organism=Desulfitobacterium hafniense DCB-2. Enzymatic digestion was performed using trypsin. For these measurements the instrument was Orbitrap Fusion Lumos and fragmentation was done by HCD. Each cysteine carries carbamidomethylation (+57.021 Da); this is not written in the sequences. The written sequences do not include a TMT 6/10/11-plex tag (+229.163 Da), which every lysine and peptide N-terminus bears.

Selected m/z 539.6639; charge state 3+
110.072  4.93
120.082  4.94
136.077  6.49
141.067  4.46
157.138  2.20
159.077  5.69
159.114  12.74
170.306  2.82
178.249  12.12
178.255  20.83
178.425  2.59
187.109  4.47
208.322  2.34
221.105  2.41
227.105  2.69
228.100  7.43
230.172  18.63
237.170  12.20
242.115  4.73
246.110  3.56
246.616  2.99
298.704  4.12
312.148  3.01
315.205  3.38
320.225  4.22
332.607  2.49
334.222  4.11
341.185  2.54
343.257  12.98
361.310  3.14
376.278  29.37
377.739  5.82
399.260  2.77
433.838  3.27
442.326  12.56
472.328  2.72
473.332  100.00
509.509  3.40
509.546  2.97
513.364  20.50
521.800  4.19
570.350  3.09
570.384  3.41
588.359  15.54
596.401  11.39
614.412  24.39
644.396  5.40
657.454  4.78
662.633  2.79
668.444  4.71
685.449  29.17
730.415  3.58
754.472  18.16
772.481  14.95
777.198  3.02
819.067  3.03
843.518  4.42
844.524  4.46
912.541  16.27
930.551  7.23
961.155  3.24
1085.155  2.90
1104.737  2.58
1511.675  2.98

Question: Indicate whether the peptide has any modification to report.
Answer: No, nothing to report.

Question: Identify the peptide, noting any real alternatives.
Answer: IVATASASVDPK (near certain, 99%)

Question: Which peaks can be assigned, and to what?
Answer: 376.278 = y1, 473.332 = y2, 237.170 = y2++, 588.359 = y3, 343.257 = b1, 442.326 = b2, 513.364 = b3, 614.412 = b4, 685.449 = b5, 772.481 = b6, 843.518 = b7, 930.551 = b8, 570.350 = y3-H2O, 596.401 = b4-H2O, 754.472 = b6-H2O, 912.541 = b8-H2O, 657.454 = a5, 141.067 = internal AS-H2O, 159.077 = internal AS, 159.114 = internal SV-CO, 187.109 = internal SV, 228.100 = internal SAS-H2O, 246.110 = internal SAS, 230.172 = cleaved tag, 844.524 = b7 isotope

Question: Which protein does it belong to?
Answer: Acetyl-CoA acetyltransferase (Dhaf_3545, B8FQA2), residues 275 to 286.

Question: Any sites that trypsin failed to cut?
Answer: None.

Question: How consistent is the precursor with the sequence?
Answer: Compared with the calculated m/z (539.6590), the error amounts to +9.1 ppm.